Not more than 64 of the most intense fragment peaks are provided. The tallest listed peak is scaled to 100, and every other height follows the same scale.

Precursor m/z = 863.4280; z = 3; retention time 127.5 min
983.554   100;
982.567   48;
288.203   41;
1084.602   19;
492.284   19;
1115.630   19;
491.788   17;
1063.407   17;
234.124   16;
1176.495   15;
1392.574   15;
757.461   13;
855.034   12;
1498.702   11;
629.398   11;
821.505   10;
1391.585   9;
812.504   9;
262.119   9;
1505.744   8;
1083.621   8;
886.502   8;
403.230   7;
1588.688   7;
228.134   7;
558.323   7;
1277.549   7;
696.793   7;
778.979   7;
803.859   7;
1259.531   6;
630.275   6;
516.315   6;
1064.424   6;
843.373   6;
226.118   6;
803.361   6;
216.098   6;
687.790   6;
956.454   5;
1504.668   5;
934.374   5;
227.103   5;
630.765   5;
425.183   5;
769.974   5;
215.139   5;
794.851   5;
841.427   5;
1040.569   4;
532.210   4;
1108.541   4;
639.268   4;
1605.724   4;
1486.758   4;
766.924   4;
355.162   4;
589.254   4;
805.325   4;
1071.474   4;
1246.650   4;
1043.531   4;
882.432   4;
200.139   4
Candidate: NFYNEHEEITNLTPQ[Deamidated]QLIDLR (confidence 90%)
Chemical formula: C114H174N30O39
Precursor error: +2.6 ppm
Matched intensity: 63%
Bond coverage: 16 of 20
Source protein: ATP-dependent RNA helicase DDX42 (DDX42, Q86XP3)
Observed mass: 2587.262 Da
Annotation: 288.20 [y2], 403.23 [y3], 516.32 [y4], 629.40 [y5], 757.46 [y6], 886.50 [y7], 983.55 [y8], 492.28 [y8²⁺], 1084.60 [y9], 262.12 [b2], 425.18 [b3], 805.33 [b6], 934.37 [b7], 1063.41 [b8], 532.21 [b8²⁺], 1176.50 [b9], 1277.55 [b10], 639.27 [b10²⁺], 1391.59 [b11], 1504.67 [b12], 1605.72 [b13], 803.36 [b13²⁺], 1259.53 [b10-H2O], 630.28 [b10-H2O²⁺], 630.77 [b10-NH3²⁺], 687.79 [b11-NH3²⁺], 1588.69 [b13-NH3], 794.85 [b13-NH3²⁺], 843.37 [b14-NH3²⁺], 234.12 [a2], 200.14 [internal NL-CO], 215.14 [internal IT], 216.10 [internal TN], 227.10 [internal PQ[Deamidated]], 228.13 [internal NL], 355.16 [internal PQ[Deamidated]Q], 803.86 [b13²⁺ isotope]

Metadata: The origin of the sample is Homo sapiens. Experimental condition: run type: fraction series; material: cell lysate tryptic digest; method: 2D SCX-RP UHPLC-MS/MS, long gradients; fraction: SCX 50 mM salt step. Cleaved with trypsin. MS2 fragmentation method: HCD.